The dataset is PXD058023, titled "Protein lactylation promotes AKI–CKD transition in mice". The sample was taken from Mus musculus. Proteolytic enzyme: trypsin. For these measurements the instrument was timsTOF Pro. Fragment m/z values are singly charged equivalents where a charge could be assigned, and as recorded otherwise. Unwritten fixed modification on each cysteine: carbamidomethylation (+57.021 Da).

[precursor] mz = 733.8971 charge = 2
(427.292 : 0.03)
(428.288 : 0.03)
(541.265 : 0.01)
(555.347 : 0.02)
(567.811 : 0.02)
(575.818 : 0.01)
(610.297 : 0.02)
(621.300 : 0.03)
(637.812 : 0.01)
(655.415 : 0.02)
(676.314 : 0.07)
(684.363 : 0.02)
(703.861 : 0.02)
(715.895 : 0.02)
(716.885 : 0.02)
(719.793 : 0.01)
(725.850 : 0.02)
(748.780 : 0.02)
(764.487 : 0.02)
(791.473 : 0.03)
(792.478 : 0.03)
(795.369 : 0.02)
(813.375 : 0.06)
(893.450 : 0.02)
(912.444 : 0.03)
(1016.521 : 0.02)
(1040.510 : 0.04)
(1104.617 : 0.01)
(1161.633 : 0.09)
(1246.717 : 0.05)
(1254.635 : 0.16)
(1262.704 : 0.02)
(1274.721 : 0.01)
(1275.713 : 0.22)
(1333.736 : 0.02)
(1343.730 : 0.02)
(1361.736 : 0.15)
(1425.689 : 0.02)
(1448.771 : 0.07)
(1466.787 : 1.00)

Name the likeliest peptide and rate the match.
VLK[hydroxyisobutyryl]QVHPDTGISS
Confidence: strong
Alternatives: none

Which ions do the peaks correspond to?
{"1466.787": "precursor", "1254.635": "y11", "1361.736": "b12", "1161.633": "b10", "676.314": "y7", "813.375": "y8", "1246.717": "a11", "1040.510": "y10", "912.444": "y9", "791.473": "b6", "427.292": "b3", "555.347": "b4", "684.363": "y12²⁺", "1343.730": "b12-H2O", "795.369": "y8-H2O", "1104.617": "b9", "1274.721": "b11"}

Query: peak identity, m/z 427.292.
Identity of m/z 427.292: b3 - the first 3 residues (VLK), charge 1+.

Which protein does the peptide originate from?
H2B.U histone 2 (H2bu2, Q9D2U9), residues 45 to 57 (other genes whose proteins hold it: 15).